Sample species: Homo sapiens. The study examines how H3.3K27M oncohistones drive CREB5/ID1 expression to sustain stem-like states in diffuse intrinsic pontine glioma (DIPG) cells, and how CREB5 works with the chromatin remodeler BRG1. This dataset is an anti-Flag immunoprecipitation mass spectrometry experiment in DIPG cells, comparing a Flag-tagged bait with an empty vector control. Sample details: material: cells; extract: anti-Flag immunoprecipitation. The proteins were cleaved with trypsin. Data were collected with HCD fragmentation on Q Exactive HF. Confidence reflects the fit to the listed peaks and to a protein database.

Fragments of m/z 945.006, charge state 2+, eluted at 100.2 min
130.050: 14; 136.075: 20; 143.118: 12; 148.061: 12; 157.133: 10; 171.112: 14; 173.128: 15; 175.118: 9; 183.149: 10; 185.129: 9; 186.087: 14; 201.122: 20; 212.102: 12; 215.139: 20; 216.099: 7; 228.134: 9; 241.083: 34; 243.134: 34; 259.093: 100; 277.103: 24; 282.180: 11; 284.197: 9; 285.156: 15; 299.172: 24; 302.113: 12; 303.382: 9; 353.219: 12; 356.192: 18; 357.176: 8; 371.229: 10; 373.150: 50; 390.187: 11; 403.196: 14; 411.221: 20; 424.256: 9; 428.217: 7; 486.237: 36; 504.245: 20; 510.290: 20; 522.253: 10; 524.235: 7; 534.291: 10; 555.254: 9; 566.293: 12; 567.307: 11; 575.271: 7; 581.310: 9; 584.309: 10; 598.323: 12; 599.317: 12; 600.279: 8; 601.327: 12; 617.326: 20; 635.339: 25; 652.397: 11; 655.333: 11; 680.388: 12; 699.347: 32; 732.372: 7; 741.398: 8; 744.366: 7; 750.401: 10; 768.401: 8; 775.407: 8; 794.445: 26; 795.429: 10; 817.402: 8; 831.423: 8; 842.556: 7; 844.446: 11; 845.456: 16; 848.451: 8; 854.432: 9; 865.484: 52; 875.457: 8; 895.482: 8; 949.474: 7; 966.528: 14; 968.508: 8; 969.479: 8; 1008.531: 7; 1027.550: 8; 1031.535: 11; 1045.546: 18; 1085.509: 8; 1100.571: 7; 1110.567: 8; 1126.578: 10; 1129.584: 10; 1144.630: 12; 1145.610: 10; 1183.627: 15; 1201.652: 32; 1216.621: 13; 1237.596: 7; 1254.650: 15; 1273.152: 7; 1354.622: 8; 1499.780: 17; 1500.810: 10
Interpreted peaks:
259.093 → y2-H2O+
1201.652 → b12+
635.339 → b6+
277.103 → y2+
299.172 → LNA internal
510.290 → PLAEV internal
136.075 → immonium Y
411.221 → PLAE internal
617.326 → b6-H2O+
1045.546 → b10+
356.192 → GLNA internal
1183.627 → b12-H2O+
285.156 → GLN internal
1254.650 → y12+
130.050 → y1-H2O+
171.112 → b2+
1144.630 → b11+
143.118 → a2+
353.219 → b4-H2O+
148.061 → y1+
390.187 → y3+
844.446 → y8+
282.180 → PLA internal
534.291 → b5+
371.229 → b4+
284.197 → b3+
357.176 → AEVG internal
1027.550 → b10-H2O+
428.217 → NALE internal
575.271 → y5+
Candidate sequences: {"LGLSYTPLAEVGLNALEE": "very strong"}
Chemical formula: C85H137N19O29
Calculated mass: 1887.9830 Da
Bond coverage: 12 of 17
From protein: DNA-dependent protein kinase catalytic subunit (PRKDC, P78527)
Organism: Homo sapiens
Observed mass: 1887.997 Da
Order not shown by the fragments: L1-G2, P7-E10, N14-A15